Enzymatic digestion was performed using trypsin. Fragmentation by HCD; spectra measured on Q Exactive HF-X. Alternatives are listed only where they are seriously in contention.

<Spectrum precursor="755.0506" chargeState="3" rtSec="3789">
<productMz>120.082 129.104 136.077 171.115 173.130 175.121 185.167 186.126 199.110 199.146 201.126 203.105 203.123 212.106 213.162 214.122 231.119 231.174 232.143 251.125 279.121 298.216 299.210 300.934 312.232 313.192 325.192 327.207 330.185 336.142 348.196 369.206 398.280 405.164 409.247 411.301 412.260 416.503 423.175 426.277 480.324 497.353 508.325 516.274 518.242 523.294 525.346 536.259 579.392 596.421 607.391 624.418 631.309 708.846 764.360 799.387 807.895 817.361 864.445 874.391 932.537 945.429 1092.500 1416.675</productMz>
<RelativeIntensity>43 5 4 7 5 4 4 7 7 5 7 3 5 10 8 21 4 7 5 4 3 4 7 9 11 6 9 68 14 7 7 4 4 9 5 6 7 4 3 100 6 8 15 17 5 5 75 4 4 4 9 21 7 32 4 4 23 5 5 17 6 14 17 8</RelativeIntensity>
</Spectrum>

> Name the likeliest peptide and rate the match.
LSFMGLPTPNIFAGGEN(deam)FHGR, 99%

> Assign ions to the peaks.
y1 +R = 175.121, y2 +G = 232.143, y3 +H = 369.206, y4 +F = 516.274, y5 +N(deam) = 631.309, y7 +GE = 817.361, y8 +G = 874.391, y9 +A = 945.429, y10 +F = 1092.500, y13 +PNI = 1416.675, y13²⁺ = 708.846, y15²⁺ +PT = 807.895, y16²⁺ +L = 864.445, b2 +LS = 201.126, b3 +F = 348.196, b5 +MG = 536.259, y15-NH3²⁺ = 799.387, b3-H2O = 330.185, a2 = 173.130, internal-PNI = 325.192, internal-FMG = 336.142, internal-LPTP = 409.247, internal-SFMG = 423.175, internal-PTPNI = 523.294, imm F = 120.082